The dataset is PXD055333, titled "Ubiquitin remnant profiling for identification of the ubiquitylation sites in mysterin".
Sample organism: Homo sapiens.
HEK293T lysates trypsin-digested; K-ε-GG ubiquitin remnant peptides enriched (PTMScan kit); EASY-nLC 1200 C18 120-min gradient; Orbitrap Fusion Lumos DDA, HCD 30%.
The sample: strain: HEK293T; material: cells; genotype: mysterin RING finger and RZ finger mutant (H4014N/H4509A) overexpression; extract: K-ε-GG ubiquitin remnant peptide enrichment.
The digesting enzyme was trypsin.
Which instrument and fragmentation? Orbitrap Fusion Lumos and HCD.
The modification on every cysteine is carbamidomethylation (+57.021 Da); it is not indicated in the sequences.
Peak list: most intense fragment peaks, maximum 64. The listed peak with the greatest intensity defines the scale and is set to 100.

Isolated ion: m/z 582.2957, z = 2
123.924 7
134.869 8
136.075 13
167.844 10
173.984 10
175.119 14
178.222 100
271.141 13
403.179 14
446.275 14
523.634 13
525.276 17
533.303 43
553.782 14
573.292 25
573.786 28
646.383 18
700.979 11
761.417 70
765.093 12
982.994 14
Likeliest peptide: CK[+114.0429]DISSALR (99%)
Elemental formula: C46H82N16O17S; Calculated monoisotopic mass: 1162.5765 Da; Precursor error: +0.3 ppm; Intensity explained: 48%; Bond coverage: 5 of 8; Source protein: Ribonuclease inhibitor (RNH1, P13489); Taxon: Homo sapiens; Observed mass: 1162.577 Da; Residues the ladder does not order: C1-K2, S6-L8
Identified fragments:
mz,ion
175.119,y1
403.179,b2
446.275,y4
533.303,y5
573.292,prec-H2O(2+)
573.786,prec-NH3(2+)
646.383,y6
761.417,y7